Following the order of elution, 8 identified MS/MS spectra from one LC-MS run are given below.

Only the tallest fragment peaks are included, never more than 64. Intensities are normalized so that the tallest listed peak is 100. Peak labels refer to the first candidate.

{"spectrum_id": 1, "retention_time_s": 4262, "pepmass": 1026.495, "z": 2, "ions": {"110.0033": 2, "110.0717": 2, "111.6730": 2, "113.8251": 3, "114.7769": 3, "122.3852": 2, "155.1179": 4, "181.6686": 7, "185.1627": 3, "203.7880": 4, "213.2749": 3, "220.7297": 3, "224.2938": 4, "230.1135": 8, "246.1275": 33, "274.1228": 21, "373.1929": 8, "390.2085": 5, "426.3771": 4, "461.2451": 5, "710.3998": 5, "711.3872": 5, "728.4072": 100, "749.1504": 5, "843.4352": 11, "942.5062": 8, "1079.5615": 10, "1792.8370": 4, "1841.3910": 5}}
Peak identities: 110.07 (immonium H), 230.11 (AAS internal), 246.13 (a2), 274.12 (b2), 373.19 (b3), 390.21 (y4), 461.25 (y5), 710.40 (y8-H2O), 711.39 (y8-NH3), 728.41 (y8), 843.44 (y9), 942.51 (y10), 1079.56 (y11)
Hits:
  C[+57.0215]LVEGADEVHVDPGIAASGR: 90%
Modified residues: carbamidomethylation on C1
Backbone bonds with an ion: 8 of 19

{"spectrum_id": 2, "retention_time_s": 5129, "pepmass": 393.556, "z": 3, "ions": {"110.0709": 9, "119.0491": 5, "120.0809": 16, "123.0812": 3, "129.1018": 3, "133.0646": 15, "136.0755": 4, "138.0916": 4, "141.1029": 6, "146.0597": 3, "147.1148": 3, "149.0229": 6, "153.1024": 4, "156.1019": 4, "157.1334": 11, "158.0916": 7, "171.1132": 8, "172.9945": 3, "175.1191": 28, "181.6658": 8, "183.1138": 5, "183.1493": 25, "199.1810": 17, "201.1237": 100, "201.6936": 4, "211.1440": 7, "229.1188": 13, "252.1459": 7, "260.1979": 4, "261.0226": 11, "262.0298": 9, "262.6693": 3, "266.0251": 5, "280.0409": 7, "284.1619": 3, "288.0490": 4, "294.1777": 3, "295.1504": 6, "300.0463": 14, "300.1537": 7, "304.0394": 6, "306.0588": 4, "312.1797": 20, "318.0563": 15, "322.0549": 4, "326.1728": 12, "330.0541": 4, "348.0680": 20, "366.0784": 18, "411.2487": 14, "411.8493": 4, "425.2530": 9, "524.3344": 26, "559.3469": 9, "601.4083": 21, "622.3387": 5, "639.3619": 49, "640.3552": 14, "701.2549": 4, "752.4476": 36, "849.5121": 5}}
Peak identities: 110.07 (immonium H), 158.09 (y1-NH3), 175.12 (y1), 183.15 (PL-CO internal), 201.12 (a2), 211.14 (PL internal), 229.12 (b2), 262.67 (y4^2), 295.15 (y2-NH3), 312.18 (y2), 326.17 (PLD internal), 411.25 (y3), 425.25 (y7^2), 524.33 (y4), 622.34 (y5-NH3), 639.36 (y5), 752.45 (y6)
Hits:
  DLTPLDLVHR: 99%
Modified residues: none
Backbone bonds with an ion: 8 of 9

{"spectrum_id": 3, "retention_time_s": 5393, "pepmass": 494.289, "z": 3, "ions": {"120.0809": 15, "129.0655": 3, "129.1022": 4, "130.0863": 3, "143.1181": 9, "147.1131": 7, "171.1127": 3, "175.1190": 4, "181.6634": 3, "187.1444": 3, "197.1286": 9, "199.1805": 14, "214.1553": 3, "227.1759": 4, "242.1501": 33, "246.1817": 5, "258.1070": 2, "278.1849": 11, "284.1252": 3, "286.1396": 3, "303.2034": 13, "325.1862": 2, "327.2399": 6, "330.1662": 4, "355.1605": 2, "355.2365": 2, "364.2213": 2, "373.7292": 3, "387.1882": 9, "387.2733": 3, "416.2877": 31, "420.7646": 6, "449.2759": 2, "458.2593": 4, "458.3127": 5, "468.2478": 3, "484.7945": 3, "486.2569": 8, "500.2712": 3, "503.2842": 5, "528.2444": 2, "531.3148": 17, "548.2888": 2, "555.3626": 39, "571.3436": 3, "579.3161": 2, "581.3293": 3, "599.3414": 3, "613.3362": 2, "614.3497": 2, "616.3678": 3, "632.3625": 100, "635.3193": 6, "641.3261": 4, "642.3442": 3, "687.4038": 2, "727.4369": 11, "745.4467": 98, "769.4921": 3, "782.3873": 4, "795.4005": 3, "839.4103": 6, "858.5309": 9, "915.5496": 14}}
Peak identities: 175.12 (y1), 278.18 (y5^2), 387.27 (y3), 420.76 (y8^2), 458.31 (y4), 528.24 (b6), 555.36 (y5), 613.34 (a7), 641.33 (b7), 769.49 (y7), 795.40 (b9-H2O)
Hits:
  AAQEAGLATIPAIVR: 90%
Modified residues: none
Backbone bonds with an ion: 7 of 14
Probable second peptide in the scan: AGLLTDLGVK, charge 2, m/z 493.80; its peaks: 129.07 (b2), 147.11 (y1), 242.15 (b3), 246.18 (y2), 303.20 (y3), 355.24 (b4), 416.29 (y4), 531.31 (y5), 632.36 (y6), 745.45 (y7), 858.53 (y8), 915.55 (y9)

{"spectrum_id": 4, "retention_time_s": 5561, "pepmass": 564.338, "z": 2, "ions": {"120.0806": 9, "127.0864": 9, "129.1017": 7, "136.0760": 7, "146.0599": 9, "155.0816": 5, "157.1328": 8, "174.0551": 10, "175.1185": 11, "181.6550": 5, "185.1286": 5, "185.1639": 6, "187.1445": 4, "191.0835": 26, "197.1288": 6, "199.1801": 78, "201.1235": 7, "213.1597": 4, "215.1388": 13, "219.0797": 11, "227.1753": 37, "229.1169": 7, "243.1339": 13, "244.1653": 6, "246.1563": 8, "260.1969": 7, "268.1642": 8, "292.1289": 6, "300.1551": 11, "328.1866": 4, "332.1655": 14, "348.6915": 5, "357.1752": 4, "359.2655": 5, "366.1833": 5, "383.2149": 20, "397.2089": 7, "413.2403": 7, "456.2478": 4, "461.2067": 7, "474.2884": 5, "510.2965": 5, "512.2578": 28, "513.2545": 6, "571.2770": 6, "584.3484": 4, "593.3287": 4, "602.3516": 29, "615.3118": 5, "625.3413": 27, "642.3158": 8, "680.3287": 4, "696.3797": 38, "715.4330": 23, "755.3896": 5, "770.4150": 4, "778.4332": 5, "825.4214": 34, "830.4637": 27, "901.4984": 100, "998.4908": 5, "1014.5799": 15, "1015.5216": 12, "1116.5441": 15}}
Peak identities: 129.10 (y1-H2O), 157.13 (LA-CO internal), 185.13 (LA internal), 185.16 (VL-CO internal), 199.18 (a2), 201.12 (DL-CO internal), 213.16 (VL internal), 227.18 (b2), 229.12 (DL internal), 260.20 (y2), 300.16 (LAD internal), 328.19 (DVL internal), 357.18 (ADLG internal), 359.27 (y3), 413.24 (b4), 474.29 (y4), 602.35 (y6), 715.43 (y7), 830.46 (y8), 901.50 (y9), 1014.58 (y10)
Hits:
  LLADLGADVLK: 99%
Modified residues: none
Backbone bonds with an ion: 8 of 10

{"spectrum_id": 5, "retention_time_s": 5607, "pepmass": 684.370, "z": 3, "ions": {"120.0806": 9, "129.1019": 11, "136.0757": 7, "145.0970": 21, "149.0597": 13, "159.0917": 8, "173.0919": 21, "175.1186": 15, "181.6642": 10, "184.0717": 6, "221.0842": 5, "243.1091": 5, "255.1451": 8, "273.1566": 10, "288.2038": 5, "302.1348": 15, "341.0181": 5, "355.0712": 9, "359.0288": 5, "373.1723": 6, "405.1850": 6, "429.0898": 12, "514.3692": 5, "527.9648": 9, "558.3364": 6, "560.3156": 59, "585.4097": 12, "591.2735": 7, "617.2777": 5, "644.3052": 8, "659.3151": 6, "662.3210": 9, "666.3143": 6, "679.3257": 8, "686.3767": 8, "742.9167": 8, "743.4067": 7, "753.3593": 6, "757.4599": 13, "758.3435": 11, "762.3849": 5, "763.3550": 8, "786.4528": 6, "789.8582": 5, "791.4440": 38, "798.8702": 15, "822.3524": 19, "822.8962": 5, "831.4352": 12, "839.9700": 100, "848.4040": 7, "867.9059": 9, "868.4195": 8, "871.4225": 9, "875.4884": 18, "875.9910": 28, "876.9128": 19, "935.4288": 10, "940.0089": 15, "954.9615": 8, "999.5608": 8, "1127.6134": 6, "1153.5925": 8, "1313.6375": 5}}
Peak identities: 136.08 (immonium Y), 145.10 (a2), 173.09 (b2), 175.12 (y1), 302.13 (b3), 373.17 (b4), 686.38 (y12^2), 742.92 (y13^2), 791.44 (y14^2), 839.97 (y15^2), 875.49 (y16^2), 875.99 (y16^2 isotope), 940.01 (y17^2)
Hits:
  TAEAPPLGELEAIRPYPAR: 90%
Modified residues: none
Backbone bonds with an ion: 7 of 18

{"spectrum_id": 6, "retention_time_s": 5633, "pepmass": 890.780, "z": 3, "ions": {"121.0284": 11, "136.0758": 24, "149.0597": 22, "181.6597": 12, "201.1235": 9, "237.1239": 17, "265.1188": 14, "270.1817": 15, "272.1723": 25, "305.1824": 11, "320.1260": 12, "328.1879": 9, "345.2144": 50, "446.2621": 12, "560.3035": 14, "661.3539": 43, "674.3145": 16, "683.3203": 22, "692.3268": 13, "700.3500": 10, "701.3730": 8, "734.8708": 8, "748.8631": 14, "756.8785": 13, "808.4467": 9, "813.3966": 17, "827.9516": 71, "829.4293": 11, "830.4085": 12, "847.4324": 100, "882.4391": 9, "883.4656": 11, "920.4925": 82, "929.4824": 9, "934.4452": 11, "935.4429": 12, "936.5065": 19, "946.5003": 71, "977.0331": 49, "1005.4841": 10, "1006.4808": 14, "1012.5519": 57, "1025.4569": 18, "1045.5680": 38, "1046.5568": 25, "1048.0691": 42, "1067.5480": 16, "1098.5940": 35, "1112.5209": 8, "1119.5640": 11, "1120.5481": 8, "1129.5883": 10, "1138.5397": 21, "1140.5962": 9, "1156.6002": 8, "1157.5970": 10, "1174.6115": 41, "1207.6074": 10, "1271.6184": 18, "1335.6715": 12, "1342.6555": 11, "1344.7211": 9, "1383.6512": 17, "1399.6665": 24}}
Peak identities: 136.08 (immonium Y), 320.13 (b3-H2O), 328.19 (y3-NH3), 345.21 (y3), 446.26 (y4), 560.30 (y5), 661.35 (y6), 683.32 (b15-H2O^2), 692.33 (b15^2), 748.86 (b16^2), 813.40 (b17^2), 829.43 (y7-H2O), 830.41 (y7-NH3), 847.43 (y7), 929.48 (y8-NH3), 946.50 (y8), 1025.46 (b11), 1045.57 (y9), 1129.59 (y22-H2O^2), 1138.54 (b12), 1156.60 (y10-H2O), 1157.60 (y10-NH3), 1174.61 (y10), 1335.67 (prec^2), 1344.72 (y12), 1383.65 (b15)
Hits:
  SSYGTGTGKDAITSGIEVVWTNTPTK: 90%
Modified residues: none
Backbone bonds with an ion: 12 of 25
Probable second peptide in the scan: IGVLGAGM[+15.9949]MGAGIAYVSAK, charge 2, m/z 891.47; its peaks: 270.18 (b3), 305.18 (y3), 1271.62 (y13), 1342.66 (y14), 1399.67 (y15)

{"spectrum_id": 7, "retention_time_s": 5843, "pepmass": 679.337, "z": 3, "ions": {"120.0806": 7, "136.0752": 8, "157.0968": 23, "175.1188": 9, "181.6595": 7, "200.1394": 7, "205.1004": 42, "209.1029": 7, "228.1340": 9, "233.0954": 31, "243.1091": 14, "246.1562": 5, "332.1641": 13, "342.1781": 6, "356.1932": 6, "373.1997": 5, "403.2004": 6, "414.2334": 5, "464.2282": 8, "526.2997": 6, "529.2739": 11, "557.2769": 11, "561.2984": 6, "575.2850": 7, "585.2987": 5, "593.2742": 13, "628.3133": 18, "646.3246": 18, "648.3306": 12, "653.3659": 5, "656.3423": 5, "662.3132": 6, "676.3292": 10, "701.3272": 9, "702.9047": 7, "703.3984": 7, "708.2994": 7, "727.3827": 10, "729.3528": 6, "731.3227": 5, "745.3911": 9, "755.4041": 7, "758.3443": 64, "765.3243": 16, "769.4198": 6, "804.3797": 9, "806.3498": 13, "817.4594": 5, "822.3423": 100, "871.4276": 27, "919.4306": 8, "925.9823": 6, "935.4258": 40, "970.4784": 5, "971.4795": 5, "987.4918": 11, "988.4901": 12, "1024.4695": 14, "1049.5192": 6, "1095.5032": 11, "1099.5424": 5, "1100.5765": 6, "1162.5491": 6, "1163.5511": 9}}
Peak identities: 175.12 (y1), 200.14 (VQ-CO internal), 205.10 (a2), 228.13 (VQ internal), 233.10 (b2), 243.11 (QN internal), 246.16 (y2), 332.16 (b3), 342.18 (VQN internal), 356.19 (QNL internal), 403.20 (b4), 464.23 (y4), 529.27 (y5-CH4SO), 557.28 (b6-H2O), 575.29 (b6), 593.27 (y5), 628.31 (b7-H2O), 646.32 (b7), 708.30 (y6), 727.38 (b8-H2O), 745.39 (b8), 758.34 (y8-CH4SO), 765.32 (y7), 822.34 (y8), 871.43 (y9-CH4SO), 935.43 (y9), 987.49 (b10), 988.49 (b10 isotope), 1100.58 (b11), 1162.55 (y11), 1163.55 (y11 isotope)
Hits:
  TMVATAAVQNLLGGDEAM[+15.9949]AR via the M+1 peak: 90%
Modified residues: oxidation on M18
Backbone bonds with an ion: 16 of 19

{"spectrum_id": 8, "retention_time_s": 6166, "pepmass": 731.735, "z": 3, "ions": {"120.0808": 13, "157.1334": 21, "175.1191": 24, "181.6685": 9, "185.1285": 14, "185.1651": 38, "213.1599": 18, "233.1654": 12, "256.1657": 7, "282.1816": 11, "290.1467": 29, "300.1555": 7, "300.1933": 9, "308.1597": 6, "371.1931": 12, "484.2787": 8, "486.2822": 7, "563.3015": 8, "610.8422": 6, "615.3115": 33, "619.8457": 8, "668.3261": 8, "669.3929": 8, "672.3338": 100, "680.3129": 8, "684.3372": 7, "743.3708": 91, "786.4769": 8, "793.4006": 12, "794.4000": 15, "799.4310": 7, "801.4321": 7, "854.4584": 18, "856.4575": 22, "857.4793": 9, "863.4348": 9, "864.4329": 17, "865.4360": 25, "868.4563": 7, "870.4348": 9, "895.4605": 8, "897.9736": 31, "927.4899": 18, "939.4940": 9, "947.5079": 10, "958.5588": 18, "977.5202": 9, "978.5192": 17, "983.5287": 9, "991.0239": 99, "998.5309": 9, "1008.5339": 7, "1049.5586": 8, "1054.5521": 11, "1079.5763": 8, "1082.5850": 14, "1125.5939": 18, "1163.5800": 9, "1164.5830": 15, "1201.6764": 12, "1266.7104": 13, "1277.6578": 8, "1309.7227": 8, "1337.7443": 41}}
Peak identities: 157.13 (IA-CO internal), 175.12 (y1), 185.13 (IA internal), 185.17 (a2), 213.16 (b2), 256.17 (IAA internal), 282.18 (b3-H2O), 290.15 (y2), 300.16 (DIA internal), 300.19 (b3), 308.16 (y5^2), 371.19 (SVSP internal), 484.28 (b9^2), 615.31 (y5), 672.33 (y6), 743.37 (y7), 854.46 (y16^2), 856.46 (y8), 897.97 (y17^2), 927.49 (y9), 947.51 (y18^2), 991.02 (y19^2), 998.53 (y10), 1082.59 (b10), 1266.71 (b12), 1337.74 (b13)
Hits:
  LVSVSPLRDDIAAIAGPLDDR: 99%
Modified residues: none
Backbone bonds with an ion: 14 of 20

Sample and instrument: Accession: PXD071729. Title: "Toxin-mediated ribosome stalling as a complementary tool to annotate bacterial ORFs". This sample is of Mycobacterium tuberculosis H37Rv origin. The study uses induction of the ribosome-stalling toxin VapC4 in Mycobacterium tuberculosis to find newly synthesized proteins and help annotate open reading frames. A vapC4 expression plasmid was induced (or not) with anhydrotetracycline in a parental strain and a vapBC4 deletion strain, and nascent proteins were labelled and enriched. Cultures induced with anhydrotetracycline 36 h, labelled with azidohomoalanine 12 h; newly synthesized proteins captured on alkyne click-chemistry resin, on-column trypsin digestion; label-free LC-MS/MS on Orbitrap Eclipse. Protein cleavage by trypsin. Instrument of acquisition: Orbitrap Eclipse.